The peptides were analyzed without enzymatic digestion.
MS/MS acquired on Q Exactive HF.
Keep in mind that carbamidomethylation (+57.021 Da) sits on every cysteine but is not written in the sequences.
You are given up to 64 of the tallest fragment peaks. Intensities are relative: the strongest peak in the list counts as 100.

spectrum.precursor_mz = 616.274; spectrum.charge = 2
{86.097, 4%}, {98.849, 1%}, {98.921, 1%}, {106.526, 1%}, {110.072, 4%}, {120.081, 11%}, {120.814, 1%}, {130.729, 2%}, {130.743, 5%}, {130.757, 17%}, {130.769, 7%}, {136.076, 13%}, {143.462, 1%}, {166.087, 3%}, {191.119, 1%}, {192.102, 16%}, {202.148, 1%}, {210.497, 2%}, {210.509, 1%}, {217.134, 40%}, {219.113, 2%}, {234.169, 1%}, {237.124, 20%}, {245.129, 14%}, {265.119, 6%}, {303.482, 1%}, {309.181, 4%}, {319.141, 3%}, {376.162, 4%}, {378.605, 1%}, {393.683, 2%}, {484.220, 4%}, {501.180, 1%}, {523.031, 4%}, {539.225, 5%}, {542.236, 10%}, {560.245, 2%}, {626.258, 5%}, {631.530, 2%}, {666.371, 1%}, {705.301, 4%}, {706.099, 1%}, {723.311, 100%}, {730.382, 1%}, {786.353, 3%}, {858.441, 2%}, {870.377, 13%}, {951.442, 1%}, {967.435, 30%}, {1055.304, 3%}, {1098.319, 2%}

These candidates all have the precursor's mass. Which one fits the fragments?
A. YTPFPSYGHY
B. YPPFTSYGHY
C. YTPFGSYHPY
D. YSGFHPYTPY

YTPFPSYGHY, labeled A.

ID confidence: 99%
Labelled peaks: y2 319.141, y3 376.162, y4 539.225, y5 626.258, y6 723.311, y7 870.377, y8 967.435, y8++ 484.220, b2 265.119, y6-H2O 705.301, a2 237.124, PF-CO internal 217.134, PF internal 245.129, PSYGH internal 542.236, imm. H 110.072, imm. F 120.081, imm. Y 136.076